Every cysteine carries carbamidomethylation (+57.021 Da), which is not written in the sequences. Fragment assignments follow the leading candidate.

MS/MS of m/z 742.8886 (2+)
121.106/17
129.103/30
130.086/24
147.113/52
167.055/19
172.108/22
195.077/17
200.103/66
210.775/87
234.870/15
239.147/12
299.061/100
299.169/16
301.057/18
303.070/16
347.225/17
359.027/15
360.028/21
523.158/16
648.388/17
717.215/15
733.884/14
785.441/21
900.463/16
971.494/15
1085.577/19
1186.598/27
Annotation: y(1) (147.113) | y(3) (347.225) | y(6) (648.388) | y(7) (785.441) | y(8) (900.463) | y(9) (971.494) | y(10) (1085.577) | y(11) (1186.598) | b(2) (200.103) | b(3) (299.169) | y(1)-H2O (129.103) | y(1)-NH3 (130.086) | a(2) (172.108) | p-H2O(2+) (733.884)
Ranked matches:
#1 QAVTNADHTISSIK, 99%
PTMs: none
Elemental formula: C62H105N19O23
Precursor error: -0.3 ppm
Share of listed intensity explained: 49%
Order not shown by the fragments: Q1-A2, T9-S11, S12-I13

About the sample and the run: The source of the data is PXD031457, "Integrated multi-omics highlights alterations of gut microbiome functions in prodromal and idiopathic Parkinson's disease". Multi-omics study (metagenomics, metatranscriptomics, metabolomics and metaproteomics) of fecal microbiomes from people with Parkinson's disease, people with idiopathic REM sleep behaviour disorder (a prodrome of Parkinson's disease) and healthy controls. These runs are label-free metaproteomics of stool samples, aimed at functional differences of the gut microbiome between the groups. Experimental condition: organism: human gut metagenome; material: feces. Digested with trypsin. Acquisition instrument: Q Exactive HF.